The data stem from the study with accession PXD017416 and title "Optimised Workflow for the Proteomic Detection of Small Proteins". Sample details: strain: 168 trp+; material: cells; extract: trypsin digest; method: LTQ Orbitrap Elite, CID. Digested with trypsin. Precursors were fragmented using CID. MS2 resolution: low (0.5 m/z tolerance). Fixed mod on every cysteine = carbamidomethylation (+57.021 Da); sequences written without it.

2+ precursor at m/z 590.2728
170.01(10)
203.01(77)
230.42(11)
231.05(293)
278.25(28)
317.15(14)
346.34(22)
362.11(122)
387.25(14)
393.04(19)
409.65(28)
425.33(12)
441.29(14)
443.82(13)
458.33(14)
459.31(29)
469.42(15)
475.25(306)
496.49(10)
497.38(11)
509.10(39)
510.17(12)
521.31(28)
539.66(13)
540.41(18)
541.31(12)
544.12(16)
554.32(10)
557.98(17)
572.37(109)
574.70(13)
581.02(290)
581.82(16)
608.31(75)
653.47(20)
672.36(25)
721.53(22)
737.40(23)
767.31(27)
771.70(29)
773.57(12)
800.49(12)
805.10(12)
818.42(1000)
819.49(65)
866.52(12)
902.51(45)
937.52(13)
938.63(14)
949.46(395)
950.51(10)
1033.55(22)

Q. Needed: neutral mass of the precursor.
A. M = (m/z − 1.00728) × 2 = 1178.531 Da.

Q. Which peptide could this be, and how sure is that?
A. TEMPISQDMK
Confidence in the match: very strong, 99%

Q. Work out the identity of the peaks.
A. y7 (818.42), y8 (949.46), y8++ (475.25), b2 (231.05), prec-H2O++ (581.02), b3 (362.11), b5 (572.37), a2 (203.01), y5 (608.31), y7 isotope (819.49), b8 (902.51), b4 (459.31), y7++ (409.65), y4 (521.31), y2 (278.25), y6 (721.53), b9 (1033.55), y8 isotope (950.51)

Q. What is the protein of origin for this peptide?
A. CTP synthase (pyrG, P13242), residues 213 to 222.

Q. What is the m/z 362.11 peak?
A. The peak at m/z 362.11 belongs to b3, i.e. the first 3 residues (TEM), charge 1+.